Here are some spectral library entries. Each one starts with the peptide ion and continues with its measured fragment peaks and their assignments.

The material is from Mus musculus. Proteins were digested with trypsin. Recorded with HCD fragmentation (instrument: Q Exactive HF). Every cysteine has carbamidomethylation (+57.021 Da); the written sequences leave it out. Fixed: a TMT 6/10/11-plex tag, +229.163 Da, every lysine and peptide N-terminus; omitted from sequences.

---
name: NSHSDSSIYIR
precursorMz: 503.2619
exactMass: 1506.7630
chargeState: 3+
data:
  120.0811: 3
  134.9934: 7
  136.0756: 36  # imm(Y)
  151.0246: 11
  156.1132: 12
  157.0609: 10  # int. SS-H2O
  157.1085: 3  # y1-H2O
  157.1335: 14
  158.0922: 17  # y1-NH3
  167.0928: 3
  173.1288: 6  # int. SI-CO
  173.1499: 9
  175.0715: 8  # int. SS
  175.1190: 68  # y1
  176.1599: 7
  179.0926: 11
  185.1650: 3
  186.1531: 3
  188.1599: 3
  197.1033: 7  # int. SH-CO
  201.1238: 4  # int. SI
  203.0663: 13  # int. SD
  213.3948: 39
  215.6340: 3
  221.0956: 6
  225.0978: 4  # int. SH
  230.1702: 87  # tag ion
  230.1752: 4
  239.1062: 2
  246.1562: 7
  247.1971: 6
  248.1807: 100
  249.1597: 31  # int. IY-CO
  254.0771: 2
  255.0178: 6
  257.0141: 3
  261.6527: 14
  262.1451: 10
  270.1448: 10  # int. SSI-H2O
  270.6580: 61
  271.1762: 19  # y2-NH3
  272.0875: 13  # int. SDS-H2O
  273.2118: 3
  277.1543: 16  # int. IY
  284.6560: 8  # b3^2
  288.1553: 3  # int. SSI
  288.2032: 11  # y2
  290.0983: 3  # int. SDS
  301.4282: 12
  304.2171: 3
  316.2180: 12  # a1
  319.1657: 2  # b4-H2O^2
  319.2260: 3
  328.1721: 8  # b4^2
  340.6873: 6
  341.1094: 6
  344.2126: 53  # b1
  350.1950: 7
  359.1199: 8
  363.8305: 17
  365.8256: 17
  376.2754: 26
  376.6799: 3  # b5-H2O^2
  385.1720: 3
  385.6853: 14  # b5^2
  401.2339: 4
  402.2179: 25
  403.1823: 2  # int. DSSI
  403.2499: 50  # a2
  404.7341: 3
  405.2358: 7
  409.1166: 3
  413.2337: 14  # b2-H2O
  425.7767: 7
  425.8300: 7
  430.2614: 10
  431.2448: 88  # b2
  432.2332: 4
  434.2399: 11  # y3-NH3
  447.3121: 8
  451.2659: 25  # y3
  454.7073: 6
  457.2618: 3
  459.2390: 2
  460.2970: 2
  463.7129: 7  # b7-H2O^2
  475.2708: 16
  485.1837: 3
  485.2375: 7
  540.3098: 10  # a3
  564.3497: 17  # y4
  568.3037: 9  # b3
  651.3822: 17  # y5
  698.4162: 4
  720.4045: 3  # y6-H2O
  738.4137: 40  # y6
  770.3648: 3  # b5
  853.4415: 13  # y7
  922.4652: 2  # y8-H2O
  940.4726: 16  # y8
P(correct): 99%

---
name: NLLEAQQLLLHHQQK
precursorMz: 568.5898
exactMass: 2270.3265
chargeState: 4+
data:
  146.0924: 2
  155.0816: 6
  155.0928: 5
  166.0611: 3
  173.0923: 2
  176.1597: 2
  178.1339: 3
  183.0765: 9
  196.1446: 3
  197.1285: 4
  199.1806: 5  # int. LL-CO
  200.1030: 11  # int. AQ
  202.1087: 3
  212.1030: 2
  214.1550: 5  # int. QL-CO
  223.1553: 5  # int. LH-CO
  224.1395: 3
  227.1755: 4  # int. LL
  230.1703: 24  # tag ion
  230.1765: 2
  234.1236: 2
  239.1139: 4
  240.0978: 9
  242.1499: 6  # int. QL
  243.1340: 2  # int. LE
  247.1303: 5  # int. HH-CO
  249.0982: 3
  251.1503: 7  # int. LH
  257.1244: 4  # int. QQ
  258.0986: 7
  266.1247: 8  # int. HQ
  275.1249: 12  # int. HH
  285.6945: 3
  301.4268: 3
  303.1197: 2
  307.6945: 2
  311.1349: 6
  316.2181: 6  # a1
  325.1871: 3
  328.1614: 3  # int. AQQ
  337.2232: 3
  338.2075: 2
  343.2096: 2
  344.2126: 53  # b1
  350.2151: 2
  353.1818: 8
  355.2336: 5  # int. QLL
  364.2340: 7  # int. LLH
  367.7108: 5
  370.1971: 3
  376.1729: 3
  376.2753: 22  # y1
  385.1727: 4
  385.2295: 18  # y4^2
  388.2090: 3  # int. LHH
  412.8040: 2
  429.3020: 28  # a2
  430.8156: 22
  436.2400: 3
  448.8258: 2
  450.3072: 2
  453.7591: 13  # y5^2
  456.2945: 2
  456.3129: 2
  457.2971: 100  # b2
  466.2661: 4
  477.3182: 2  # int. LLLH
  486.3234: 3  # y2-H2O
  487.3075: 8  # y2-NH3
  490.8188: 8
  492.7823: 2
  504.3342: 32  # y2
  510.3016: 4  # y6^2
  542.3865: 6  # a3
  560.3552: 2
  566.8431: 6  # y7^2
  570.3813: 56  # b3
  588.3508: 3
  611.3259: 2
  614.3352: 2
  614.3822: 5  # y3-H2O
  615.3652: 13  # y3-NH3
  623.3851: 2  # y8^2
  623.8865: 3
  632.3931: 41  # y3
  671.4293: 9  # a4
  678.9034: 3  # y9-NH3^2
  698.4207: 2
  699.4241: 67  # b4
  724.4557: 2
  734.4151: 3
  742.4675: 2
  743.4344: 2  # b11-NH3^2
  769.4519: 36  # y4
  787.4879: 3
  870.5269: 2  # a6
  898.5204: 6  # b6
  906.5113: 9  # y5
  1019.5964: 3  # y6
  1026.5789: 2  # b7
P(correct): 99%

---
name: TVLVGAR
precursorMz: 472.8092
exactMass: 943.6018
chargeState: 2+
data:
  133.0973: 3
  144.0659: 2
  157.0974: 5  # int. VG
  157.1086: 4  # y1-H2O
  158.0925: 58  # y1-NH3
  159.0888: 1
  173.1289: 2
  173.1499: 7
  175.1192: 94  # y1
  175.1566: 5
  176.1024: 1
  176.1600: 5
  183.1130: 2
  185.1650: 11  # int. VL-CO
  186.1240: 2
  186.1531: 8
  188.1598: 8
  201.1236: 7
  209.1288: 2
  212.1388: 1
  213.1599: 16  # int. VL
  213.3324: 25
  215.1141: 2
  224.1511: 2
  225.1235: 2
  228.1348: 4  # int. VGA
  229.1298: 15  # y2-NH3
  230.1705: 51  # tag ion
  230.1767: 3
  237.1235: 2
  240.1340: 4
  243.1457: 2
  245.1611: 2
  246.1562: 7  # y2
  254.1502: 6
  255.1472: 4
  257.1606: 4
  258.1572: 5
  261.1560: 2
  268.1407: 2
  269.1246: 2
  270.1816: 4  # int. LVG
  272.1610: 2
  273.1575: 1
  276.1685: 1
  286.1512: 29  # y3-NH3
  287.1918: 7
  301.4210: 5
  301.4319: 4
  303.1776: 12  # y3
  303.2230: 14  # a1
  313.2076: 4
  313.2235: 2
  314.2076: 6
  331.2177: 39  # b1
  341.2189: 2  # int. LVGA
  353.2191: 2
  357.2501: 2
  358.2650: 3
  361.2569: 2
  367.2348: 2
  368.1932: 2
  371.2410: 5
  385.2195: 17  # y4-NH3
  386.2600: 2
  389.2518: 1
  402.2463: 12  # y4
  402.2912: 14  # a2
  412.2759: 8  # b2-H2O
  429.3029: 2
  430.2863: 87  # b2
  450.7949: 3
  460.3261: 2
  463.8033: 2  # precursor-H2O^2
  498.3039: 7  # y5-NH3
  499.3453: 4
  499.3799: 2
  515.3306: 16  # y5
  515.3763: 16  # a3
  542.3880: 1
  543.3708: 100  # b3
  597.3708: 1  # y6-NH3
  614.3987: 17  # y6
  614.4437: 5  # a4
  642.4396: 21  # b4
  671.4190: 2
  699.4607: 30  # b5
  715.4469: 18
  742.4575: 2
  742.5001: 2  # a6
  746.4658: 3
  751.4465: 1
  754.4564: 2
  769.4589: 4
  770.4962: 2  # b6
  773.4658: 2
  786.4835: 37
  787.4843: 40
  789.4935: 26
  790.4915: 41
P(correct): 99%

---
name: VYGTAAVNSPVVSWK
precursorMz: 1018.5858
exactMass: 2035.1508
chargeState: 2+
data:
  120.0810: 1
  123.2984: 1
  136.0756: 4  # imm(Y)
  137.8446: 1
  138.0555: 1
  144.9572: 1
  148.7161: 1
  159.0916: 5  # imm(W)
  166.8674: 1
  168.0124: 1
  169.1335: 8  # int. PV-CO
  173.1498: 7
  175.1566: 2
  176.1597: 5
  182.8260: 1
  186.1530: 5
  187.1078: 1  # int. VS
  188.1596: 5
  197.1285: 10  # int. PV
  202.0825: 1  # int. NS
  204.0868: 1
  222.1571: 2
  229.1665: 2
  230.1636: 2
  230.1703: 100  # tag ion
  230.1761: 4
  248.1806: 8
  284.1604: 2  # int. SPV
  296.1967: 2  # int. PVV
  299.1353: 1  # int. NSP
  301.1505: 5  # int. VNS
  301.2433: 32  # a1
  301.4239: 19
  304.1298: 1  # int. YGT-H2O
  304.9628: 1
  320.4331: 1
  322.1401: 1  # int. YGT
  323.9084: 1
  329.2381: 43  # b1
  353.1816: 2
  359.2490: 1  # y1-NH3
  365.2181: 1
  372.1871: 1  # int. AVNS
  376.2751: 34  # y1
  383.2279: 2  # int. SPVV
  386.2589: 1
  418.2080: 2
  464.2137: 2
  464.3070: 4  # a2
  492.3016: 16  # b2
  497.2712: 1
  545.2712: 2
  549.3232: 11  # b3
  562.3552: 21  # y2
  606.3444: 2
  622.3754: 11  # a4
  631.3762: 2  # y3-H2O
  632.3610: 5  # b4-H2O
  635.0956: 1
  649.3874: 29  # y3
  650.3690: 17  # b4
  677.3822: 2
  693.4126: 7  # a5
  703.3976: 5  # b5-H2O
  721.4086: 29  # b5
  729.1718: 2
  729.2094: 4
  748.4538: 13  # y4
  764.4485: 4  # a6
  792.4452: 31  # b6
  812.5394: 1
  819.0888: 1
  847.5223: 1  # y5
  891.5123: 16  # b7
  925.4409: 1
  944.5757: 18  # y6
  1005.5566: 14  # b8
  1031.6097: 7  # y7
  1074.5747: 2  # b9-H2O
  1092.5907: 8  # b9
  1127.6476: 1  # y8-H2O
  1136.1760: 1
  1144.6167: 1
  1145.6476: 2  # y8
  1288.7085: 1  # b11
P(correct): 99%

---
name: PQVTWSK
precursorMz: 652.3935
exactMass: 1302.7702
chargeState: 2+
data:
  155.1261: 2
  156.1229: 2
  158.1361: 2
  159.0917: 3  # imm(W)
  173.1497: 6
  176.1597: 4
  186.1531: 8
  188.1597: 10
  226.1186: 6
  229.1670: 2
  230.1704: 100  # tag ion
  230.1765: 8
  248.1808: 3
  297.1558: 1
  298.1528: 2
  300.1658: 2
  301.1626: 2
  301.4221: 4
  301.4326: 1
  313.2437: 2
  325.1869: 2
  344.2489: 5
  376.2753: 18  # y1
  427.2864: 17  # a2
  445.2973: 2  # y2-H2O
  455.2814: 40  # b2
  463.3075: 22  # y2
  526.3551: 18  # a3
  554.3503: 21  # b3
  592.3092: 1
  611.3716: 5
  611.4064: 2
  627.4030: 4  # a4
  637.3878: 4  # b4-H2O
  649.3871: 19  # y3
  655.3975: 17  # b4
  725.5084: 1
  732.4248: 2  # y4-H2O
  750.4354: 27  # y4
  813.4817: 5  # a5
  823.4668: 3  # b5-H2O
  841.4763: 4  # b5
  849.5042: 9  # y5
  900.5139: 2  # a6
  928.5101: 4  # b6
  946.5180: 3
  977.5605: 2  # y6
  1074.6150: 8
  1131.6399: 2
  1145.6536: 9
  1146.6510: 15
  1148.6617: 8
  1149.6597: 15
P(correct): 90%

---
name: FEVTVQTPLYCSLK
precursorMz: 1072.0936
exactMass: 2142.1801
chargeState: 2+
data:
  120.0810: 4  # imm(F)
  133.0430: 2  # imm(C(cam))
  136.0758: 2  # imm(Y)
  138.0550: 9
  141.1022: 5
  157.1083: 1
  158.0923: 5
  168.0657: 2
  169.0971: 12
  173.1496: 9
  175.1190: 5
  175.1566: 5
  176.1597: 8
  176.1660: 2
  181.0972: 2
  183.1128: 1
  183.1492: 5
  186.1532: 5
  188.1596: 11
  188.1656: 1
  204.0865: 4
  211.1443: 6
  228.1342: 1
  229.1668: 3
  230.1137: 1
  230.1703: 100  # tag ion
  230.1765: 8
  232.1402: 1
  243.1089: 4
  243.1341: 3
  248.1807: 7
  259.1967: 2
  282.1812: 7
  287.1913: 13
  301.4246: 12
  303.1773: 4
  303.2226: 20
  309.1550: 2
  312.1911: 2  # int. TPL
  331.2173: 28
  343.2528: 1
  349.2433: 9  # a1
  356.1931: 4
  358.1716: 1
  367.2706: 2
  374.2071: 4  # int. PLY
  376.2752: 28  # y1
  377.2382: 15  # b1
  411.2242: 1
  463.2089: 3
  471.3121: 7
  478.2859: 13  # a2
  489.3599: 9  # y2
  499.3076: 14
  506.2475: 1
  506.2812: 52  # b2
  576.3917: 13  # y3
  577.3549: 9  # a3
  584.3970: 6
  600.2971: 1
  605.3496: 23  # b3
  612.3912: 9
  662.3727: 8
  662.4033: 1
  678.4026: 4  # a4
  688.3860: 10  # b4-H2O
  690.3353: 1
  706.3649: 1
  706.3973: 31  # b4
  724.4655: 3
  725.4744: 4
  736.4230: 13  # y4
  761.4385: 2
  777.4685: 5  # a5
  787.4540: 6  # b5-H2O
  805.4661: 13  # b5
  822.4937: 2
  854.5171: 2
  881.4697: 2  # y5-H2O
  899.4872: 9  # y5
  905.5295: 4  # a6
  933.5240: 13  # b6
  952.4980: 2
  1006.5813: 1  # a7
  1016.5624: 2  # b7-H2O
  1034.5717: 5  # b7
  1109.6235: 18  # y7
  1130.5667: 1
  1210.6667: 5  # y8
  1217.6014: 4
  1218.6064: 4
  1288.6447: 3
  1289.6429: 9
  1417.6816: 2
  1418.6901: 6
  1530.7681: 2
  1531.7692: 9
  1644.8573: 2
  1812.9436: 12
  1986.0272: 4
P(correct): 90%